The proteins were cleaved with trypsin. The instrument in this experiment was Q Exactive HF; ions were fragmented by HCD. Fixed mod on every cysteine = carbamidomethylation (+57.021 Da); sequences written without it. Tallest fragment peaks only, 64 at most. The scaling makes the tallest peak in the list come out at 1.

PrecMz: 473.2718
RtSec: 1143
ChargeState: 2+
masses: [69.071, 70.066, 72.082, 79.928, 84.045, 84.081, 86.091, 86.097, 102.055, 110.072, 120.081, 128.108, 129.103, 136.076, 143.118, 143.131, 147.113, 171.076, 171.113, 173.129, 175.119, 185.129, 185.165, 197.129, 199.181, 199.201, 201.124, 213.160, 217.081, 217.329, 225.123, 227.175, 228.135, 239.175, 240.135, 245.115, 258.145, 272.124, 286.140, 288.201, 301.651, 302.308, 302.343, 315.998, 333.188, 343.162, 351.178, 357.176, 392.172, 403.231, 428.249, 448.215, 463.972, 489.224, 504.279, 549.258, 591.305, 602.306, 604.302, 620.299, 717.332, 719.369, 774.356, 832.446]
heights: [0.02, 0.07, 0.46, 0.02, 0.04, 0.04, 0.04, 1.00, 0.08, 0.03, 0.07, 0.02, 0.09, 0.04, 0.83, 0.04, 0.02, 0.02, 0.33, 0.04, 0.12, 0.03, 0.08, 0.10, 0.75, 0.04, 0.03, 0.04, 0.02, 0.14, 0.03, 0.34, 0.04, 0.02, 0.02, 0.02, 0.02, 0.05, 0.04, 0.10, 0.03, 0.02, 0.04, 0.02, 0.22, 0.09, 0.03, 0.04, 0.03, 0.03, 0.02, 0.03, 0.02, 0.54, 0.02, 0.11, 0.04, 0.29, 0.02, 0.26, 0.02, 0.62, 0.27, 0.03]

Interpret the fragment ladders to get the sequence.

Since the precursor at m/z 473.2718 has charge 2+, its neutral mass is 944.529 Da.

y-ion ladder, read starting at the C-terminus, from H2O plus a proton (19.018):
y1 175.119: +156.101 = R
y3 333.188: +158.069 = a gap that could be A + S, or G + T
y4 448.215: +115.027 = D
y5 549.258: +101.043 = T
y6 620.299: +71.041 = A
y7 719.369: +99.070 = V
y8 832.446: +113.077 = L/I
Interval from the last y ion to the full peptide (MH+): 113.09 = L/I

Sequence with mass gaps: LLVATD<158.069>R. Read L as L or I.

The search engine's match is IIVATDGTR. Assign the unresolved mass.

Gap 158.069 -> GT (158.069)
Whole peptide: calculated 944.529 Da, measured 944.529.

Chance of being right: 0.99
Fragment annotation: immonium V 72.082; immonium L/I 86.097; y1 175.119; int(IV-CO) 185.165; a2 199.181; int(IV) 213.160; int(TD) 217.081; b2 227.175; y6-H2O²⁺ 301.651; y3 333.188; y7-H2O²⁺ 351.178; y4 448.215; y5 549.258; y6 620.299; y7 719.369; y8 832.446
Another precursor seems to contribute: AVGDIPGCR [z=2] - b2 171.113; b3 228.135; b4 343.162; y3 392.172; y4 489.224; y5 602.306; y6 717.332; y7 774.356